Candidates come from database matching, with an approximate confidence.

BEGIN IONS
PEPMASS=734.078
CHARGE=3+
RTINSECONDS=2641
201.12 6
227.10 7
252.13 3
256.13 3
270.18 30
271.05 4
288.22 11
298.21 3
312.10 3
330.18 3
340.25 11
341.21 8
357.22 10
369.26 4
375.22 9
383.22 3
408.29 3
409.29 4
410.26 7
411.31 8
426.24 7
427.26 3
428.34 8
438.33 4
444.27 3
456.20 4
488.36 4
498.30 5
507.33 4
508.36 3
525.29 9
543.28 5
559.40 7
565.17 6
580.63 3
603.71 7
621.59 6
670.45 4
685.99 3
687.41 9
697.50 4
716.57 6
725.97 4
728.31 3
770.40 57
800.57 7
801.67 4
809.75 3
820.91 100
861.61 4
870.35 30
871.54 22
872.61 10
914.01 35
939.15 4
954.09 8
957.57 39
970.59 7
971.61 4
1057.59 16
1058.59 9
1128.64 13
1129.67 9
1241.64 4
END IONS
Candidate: SSLSSVTAPELASVAIKAALER
Match probability: 99%
Matched intensity: 65%
Cleavages seen: 15 of 21
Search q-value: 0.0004
Precursor neutral mass: 2199.212 Da
Ion assignments:
488.36,y4
559.40,y5
687.41,y6
800.57,y7
871.54,y8
970.59,y9
1057.59,y10
1128.64,y11
621.59,y12(2+)
685.99,y13(2+)
770.40,y15(2+)
820.91,y16(2+)
870.35,y17(2+)
914.01,y18(2+)
288.22,b3
375.22,b4
270.18,b3-H2O
357.22,b4-H2O
444.27,b5-H2O
543.28,b6-H2O
801.67,y7 13C
872.61,y8 13C
971.61,y9 13C
1058.59,y10 13C
1129.67,y11 13C

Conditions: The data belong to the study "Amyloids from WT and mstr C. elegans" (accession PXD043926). The sample under study is from Caenorhabditis elegans. Recorded for this sample: strain: N2; genotype: wild type; material: whole worms; time: young adult; extract: amyloid enrichment (water-recovered, NaCl-precipitated insoluble fraction). Protease: trypsin. Data were collected with HCD fragmentation on Orbitrap Fusion Lumos. Low-resolution MS/MS; allow 0.5 m/z on fragment masses.